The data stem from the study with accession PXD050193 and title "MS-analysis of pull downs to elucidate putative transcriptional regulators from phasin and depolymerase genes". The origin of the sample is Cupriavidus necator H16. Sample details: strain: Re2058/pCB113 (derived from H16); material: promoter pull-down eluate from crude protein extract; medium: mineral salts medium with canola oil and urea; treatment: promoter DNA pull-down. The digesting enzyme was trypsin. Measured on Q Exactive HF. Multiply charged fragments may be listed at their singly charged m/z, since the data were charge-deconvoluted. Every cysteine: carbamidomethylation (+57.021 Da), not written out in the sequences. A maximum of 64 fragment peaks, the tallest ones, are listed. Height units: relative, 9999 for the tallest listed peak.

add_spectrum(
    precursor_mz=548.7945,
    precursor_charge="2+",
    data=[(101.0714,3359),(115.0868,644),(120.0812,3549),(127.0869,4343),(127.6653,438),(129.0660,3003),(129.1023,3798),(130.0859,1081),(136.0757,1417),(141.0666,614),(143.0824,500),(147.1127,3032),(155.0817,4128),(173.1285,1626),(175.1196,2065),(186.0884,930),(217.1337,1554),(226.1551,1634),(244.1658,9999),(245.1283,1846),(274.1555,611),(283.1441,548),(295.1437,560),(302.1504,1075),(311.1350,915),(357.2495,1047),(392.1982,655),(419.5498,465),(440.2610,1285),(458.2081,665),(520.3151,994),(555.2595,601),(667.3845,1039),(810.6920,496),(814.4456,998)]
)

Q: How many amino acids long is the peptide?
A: 10 amino acid residues.

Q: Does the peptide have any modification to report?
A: None.

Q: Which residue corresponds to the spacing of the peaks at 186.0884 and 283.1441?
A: Difference 97.0557, in line with proline (P) (residue mass 97.0528).

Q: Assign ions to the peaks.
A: 147.1127: y1 | 244.1658: y2 | 357.2495: y3 | 520.3151: y4 | 667.3845: y5 | 814.4456: y6 | 129.0660: b2 | 186.0884: b3 | 283.1441: b4 | 129.1023: y1-H2O | 130.0859: y1-NH3 | 226.1551: y2-H2O | 101.0714: a2 | 127.0869: internal GP-CO | 155.0817: internal GP | 217.1337: internal PF-CO | 245.1283: internal PF | 295.1437: internal FF | 302.1504: internal GPF | 392.1982: internal PFF | 458.2081: internal FFY | 555.2595: internal PFFY | 120.0812: immonium F | 136.0757: immonium Y

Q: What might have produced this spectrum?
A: GAGPFFYLPK 99%

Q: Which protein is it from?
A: Malate synthase (aceB, Q0K9K7), residues 203 to 212.

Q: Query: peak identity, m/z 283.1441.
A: m/z 283.1441 is labelled b4, which refers to the first 4 residues (GAGP), charge 1+.

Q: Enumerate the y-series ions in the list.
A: y1, y2, y3, y4, y5 and y6.

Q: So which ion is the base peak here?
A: The peak at m/z 244.1658 is y2: the last 2 residues (PK), charge 1+.